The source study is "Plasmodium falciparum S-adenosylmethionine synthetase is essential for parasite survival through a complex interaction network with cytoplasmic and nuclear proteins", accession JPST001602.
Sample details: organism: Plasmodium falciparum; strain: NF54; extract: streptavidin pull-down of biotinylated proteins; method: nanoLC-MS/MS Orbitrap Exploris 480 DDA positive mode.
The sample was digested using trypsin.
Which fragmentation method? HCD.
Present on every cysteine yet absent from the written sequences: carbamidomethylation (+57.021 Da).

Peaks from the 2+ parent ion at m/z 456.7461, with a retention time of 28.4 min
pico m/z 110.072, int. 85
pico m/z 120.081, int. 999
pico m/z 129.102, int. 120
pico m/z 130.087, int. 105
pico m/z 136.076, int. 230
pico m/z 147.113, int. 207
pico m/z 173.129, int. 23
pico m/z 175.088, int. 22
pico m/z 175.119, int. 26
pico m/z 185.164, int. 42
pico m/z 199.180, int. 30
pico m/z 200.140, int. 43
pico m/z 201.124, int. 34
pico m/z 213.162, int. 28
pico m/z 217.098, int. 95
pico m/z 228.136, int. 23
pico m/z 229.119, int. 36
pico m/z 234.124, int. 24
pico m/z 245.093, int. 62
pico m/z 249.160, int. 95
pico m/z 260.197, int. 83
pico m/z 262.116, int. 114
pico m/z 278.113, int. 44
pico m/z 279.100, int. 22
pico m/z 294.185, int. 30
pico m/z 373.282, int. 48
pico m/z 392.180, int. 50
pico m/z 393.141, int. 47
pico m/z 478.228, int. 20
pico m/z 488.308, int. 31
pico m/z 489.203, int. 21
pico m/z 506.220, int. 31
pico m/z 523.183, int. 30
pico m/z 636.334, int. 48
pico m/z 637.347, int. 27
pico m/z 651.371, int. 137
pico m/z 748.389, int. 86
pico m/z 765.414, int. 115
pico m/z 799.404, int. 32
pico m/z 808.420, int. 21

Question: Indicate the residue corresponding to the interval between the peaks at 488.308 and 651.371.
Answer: A gap of 163.063 fits tyrosine (Y), residue mass 163.063.

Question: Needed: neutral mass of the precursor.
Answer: Result 911.478 Da; calc: (m/z − 1.00728) × 2.

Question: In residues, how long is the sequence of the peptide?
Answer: Residues: 7.

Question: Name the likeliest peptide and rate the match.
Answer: FNYDIIK
Confidence in the match: 0.99

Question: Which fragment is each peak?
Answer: 147.113 (y1) | 260.197 (y2) | 373.282 (y3) | 488.308 (y4) | 651.371 (y5) | 765.414 (y6) | 262.116 (b2) | 129.102 (y1-H2O) | 130.087 (y1-NH3) | 748.389 (y6-NH3) | 245.093 (b2-NH3) | 523.183 (b4-NH3) | 234.124 (a2) | 201.124 (int DI-CO) | 229.119 (int DI) | 278.113 (int NY) | 279.100 (int YD) | 392.180 (int YDI) | 393.141 (int NYD) | 120.081 (imm F) | 136.076 (imm Y)

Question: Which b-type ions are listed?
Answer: b2.